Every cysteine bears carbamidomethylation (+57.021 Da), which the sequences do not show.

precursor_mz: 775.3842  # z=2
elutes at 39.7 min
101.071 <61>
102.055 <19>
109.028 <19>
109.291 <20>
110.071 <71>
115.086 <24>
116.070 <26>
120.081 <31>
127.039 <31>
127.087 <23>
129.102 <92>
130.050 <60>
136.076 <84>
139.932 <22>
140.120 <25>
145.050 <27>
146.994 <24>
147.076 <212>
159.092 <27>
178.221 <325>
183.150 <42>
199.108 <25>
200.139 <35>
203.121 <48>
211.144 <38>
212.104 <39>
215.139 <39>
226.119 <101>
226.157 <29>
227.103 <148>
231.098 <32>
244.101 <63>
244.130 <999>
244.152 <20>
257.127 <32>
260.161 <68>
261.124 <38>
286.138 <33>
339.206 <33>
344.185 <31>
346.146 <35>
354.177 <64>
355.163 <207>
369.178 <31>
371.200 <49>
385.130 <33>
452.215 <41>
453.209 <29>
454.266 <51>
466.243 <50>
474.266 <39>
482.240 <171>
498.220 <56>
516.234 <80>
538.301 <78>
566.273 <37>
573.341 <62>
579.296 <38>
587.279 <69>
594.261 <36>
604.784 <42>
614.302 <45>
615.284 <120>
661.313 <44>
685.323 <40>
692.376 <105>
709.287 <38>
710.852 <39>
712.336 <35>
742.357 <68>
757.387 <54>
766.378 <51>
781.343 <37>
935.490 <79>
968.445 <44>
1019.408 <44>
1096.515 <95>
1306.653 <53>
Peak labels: 147.076 = y1 +Q, 244.130 = y2 +P, 454.266 = y4 +PL, 935.490 = y8, 227.103 = b2 +PE, 355.163 = b3 +Q, 452.215 = b4 +P, 615.284 = b5 +Y, 712.336 = b6 +P, 968.445 = b8 +QQ, 1096.515 = b9 +Q, 1306.653 = b11 +PL, 130.050 = y1-NH3, 226.119 = y2-H2O, 199.108 = a2, 766.378 = parent-H2O^2, 183.150 = int. PL-CO, 211.144 = int. PL, 257.127 = int. QQ, 261.124 = int. PY, 354.177 = int. PQQ, 482.240 = int. PQQQ, 692.376 = int. PQQQPL, 742.357 = int. PYPQQQ, 101.071 = imm. Q, 102.055 = imm. E, 136.076 = imm. Y
Ranking:
- PEQPYPQQQPLPQ: confident
PTMs: none | Molecular formula: C70H104N18O22 | Cleavages seen: 9 of 12 | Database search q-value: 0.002 | Protein match: Bifunctional inhibitor/plant lipid transfer protein/seed storage helical domain-containing protein (A0A8I6W3I6) | Order not fixed by the main ion series: P1-E2, P10-L11

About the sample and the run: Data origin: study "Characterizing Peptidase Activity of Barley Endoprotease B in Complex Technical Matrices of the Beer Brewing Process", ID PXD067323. The study covers Hordeum vulgare subsp. vulgare and Komagataella phaffii. Protease digestion: not performed. Fragmentation was carried out by HCD, with Orbitrap Fusion Lumos as the instrument.